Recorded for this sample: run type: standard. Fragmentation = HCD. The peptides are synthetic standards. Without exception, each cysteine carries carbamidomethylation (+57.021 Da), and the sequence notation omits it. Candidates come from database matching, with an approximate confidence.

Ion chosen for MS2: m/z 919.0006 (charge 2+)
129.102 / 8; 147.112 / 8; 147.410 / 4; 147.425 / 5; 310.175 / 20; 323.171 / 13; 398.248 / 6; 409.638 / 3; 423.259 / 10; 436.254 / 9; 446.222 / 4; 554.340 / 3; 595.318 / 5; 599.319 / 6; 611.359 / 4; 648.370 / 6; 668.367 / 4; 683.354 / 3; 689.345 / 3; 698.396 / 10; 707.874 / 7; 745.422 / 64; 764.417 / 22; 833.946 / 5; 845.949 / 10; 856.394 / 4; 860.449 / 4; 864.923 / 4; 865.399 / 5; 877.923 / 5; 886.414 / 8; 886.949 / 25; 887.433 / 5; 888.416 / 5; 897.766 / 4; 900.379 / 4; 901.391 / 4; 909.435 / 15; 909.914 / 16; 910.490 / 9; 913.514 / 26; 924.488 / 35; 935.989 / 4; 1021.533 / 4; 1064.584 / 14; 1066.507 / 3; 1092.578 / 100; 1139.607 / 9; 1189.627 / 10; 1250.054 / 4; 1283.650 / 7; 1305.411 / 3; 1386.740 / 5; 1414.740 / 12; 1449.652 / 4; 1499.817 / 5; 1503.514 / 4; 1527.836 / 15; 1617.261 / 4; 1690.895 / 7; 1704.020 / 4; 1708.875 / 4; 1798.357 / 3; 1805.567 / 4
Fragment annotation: y1-H2O 129.10 | y1 147.11 | y2 310.18 | internal PPQ 323.17 | b4 398.25 | y3 423.26 | internal PPQL 436.25 | b6 554.34 | b13++ 595.32 | internal PPQLY 599.32 | b7 611.36 | y5 648.37 | y13-NH3++ 683.35 | b8 698.40 | b15++ 707.87 | y6 745.42 | b16++ 764.42 | y16++ 833.95 | b17++ 845.95 | precursor-NH3++ 910.49 | y8 913.51 | b10 924.49 | b11 1021.53 | a12 1064.58 | b12 1092.58 | y10 1139.61 | b13 1189.63 | y12 1283.65 | a15 1386.74 | b15 1414.74 | b16 1527.84 | b17 1690.90
Suggested sequence: AVARGVGSPEPAPPQLYK
P(correct): 99%
Lower-ranked matches: none
Mods: none | Molecular formula: C83H133N23O24 | Error: -1.5 ppm | Intensity explained: 73% | Precursor neutral mass: 1835.987 Da | Stretches of unproven order: A1-V2, A3-R4, G5-V6, P9-E10, P14-Q15